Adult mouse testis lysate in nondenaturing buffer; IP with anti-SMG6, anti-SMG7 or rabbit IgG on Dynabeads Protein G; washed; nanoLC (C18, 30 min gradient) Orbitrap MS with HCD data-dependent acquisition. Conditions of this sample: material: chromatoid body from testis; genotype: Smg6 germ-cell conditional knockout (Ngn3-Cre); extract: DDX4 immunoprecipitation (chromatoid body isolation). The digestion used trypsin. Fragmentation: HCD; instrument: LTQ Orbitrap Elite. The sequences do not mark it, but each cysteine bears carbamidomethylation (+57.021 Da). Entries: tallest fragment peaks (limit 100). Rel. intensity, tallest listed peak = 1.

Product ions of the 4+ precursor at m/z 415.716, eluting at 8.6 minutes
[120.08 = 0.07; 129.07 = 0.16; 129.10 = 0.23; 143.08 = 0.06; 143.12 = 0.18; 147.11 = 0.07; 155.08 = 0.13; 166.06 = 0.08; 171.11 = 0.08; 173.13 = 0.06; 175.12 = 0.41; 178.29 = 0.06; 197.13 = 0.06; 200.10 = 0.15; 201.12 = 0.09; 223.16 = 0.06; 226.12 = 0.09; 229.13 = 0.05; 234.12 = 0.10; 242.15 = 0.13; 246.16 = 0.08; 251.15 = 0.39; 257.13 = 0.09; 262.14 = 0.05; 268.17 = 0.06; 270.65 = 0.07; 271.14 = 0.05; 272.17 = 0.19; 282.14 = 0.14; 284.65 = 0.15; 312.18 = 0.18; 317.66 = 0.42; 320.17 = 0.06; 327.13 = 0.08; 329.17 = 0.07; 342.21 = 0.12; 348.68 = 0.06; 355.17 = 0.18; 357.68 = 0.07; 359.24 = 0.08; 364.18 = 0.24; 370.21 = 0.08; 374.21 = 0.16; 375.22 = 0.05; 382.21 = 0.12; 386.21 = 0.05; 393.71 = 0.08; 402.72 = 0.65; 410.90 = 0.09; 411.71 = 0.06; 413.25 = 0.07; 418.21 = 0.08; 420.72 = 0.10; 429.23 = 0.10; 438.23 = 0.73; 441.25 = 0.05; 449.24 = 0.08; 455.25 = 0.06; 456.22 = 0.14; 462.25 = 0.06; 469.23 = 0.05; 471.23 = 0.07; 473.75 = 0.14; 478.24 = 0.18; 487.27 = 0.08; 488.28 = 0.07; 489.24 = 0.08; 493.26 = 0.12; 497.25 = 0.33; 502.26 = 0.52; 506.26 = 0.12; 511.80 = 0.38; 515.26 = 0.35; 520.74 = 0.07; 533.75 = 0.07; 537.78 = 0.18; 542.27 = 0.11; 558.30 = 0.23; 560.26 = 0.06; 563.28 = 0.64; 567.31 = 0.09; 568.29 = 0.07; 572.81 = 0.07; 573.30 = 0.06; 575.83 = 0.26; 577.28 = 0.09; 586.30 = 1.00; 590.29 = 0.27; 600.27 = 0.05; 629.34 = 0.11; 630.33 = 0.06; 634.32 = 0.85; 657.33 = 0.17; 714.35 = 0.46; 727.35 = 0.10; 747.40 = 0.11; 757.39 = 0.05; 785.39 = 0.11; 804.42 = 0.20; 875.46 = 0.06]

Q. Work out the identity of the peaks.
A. 175.12 y1, 312.18 y2, 449.24 y3, 506.26 y4, 563.28 y5, 282.14 y5++, 634.32 y6, 317.66 y6++, 747.40 y7, 374.21 y7++, 804.42 y8, 402.72 y8++, 875.46 y9, 438.23 y9++, 473.75 y10++, 502.26 y11++, 537.78 y12++, 573.30 y13++, 515.26 b5, 586.30 b6, 657.33 b7, 329.17 b7++, 714.35 b8, 357.68 b8++, 785.39 b9, 497.25 b5-H2O, 568.29 b6-H2O, 284.65 b6-H2O++, 320.17 b7-H2O++, 348.68 b8-H2O++, 487.27 a5, 558.30 a6, 629.34 a7, 757.39 a9, 129.07 int(AG), 143.08 int(AA), 143.12 int(GL-CO), 171.11 int(GL), 200.10 int(AAG), 242.15 int(AGL), 257.13 int(GAAG), 271.14 int(AAGA)

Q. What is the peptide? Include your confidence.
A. DRAATAAGAAGLAGGHHR, confident

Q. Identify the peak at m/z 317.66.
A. The ion at m/z 317.66 is y6++, corresponding to the last 6 residues (AGGHHR), charge 2+.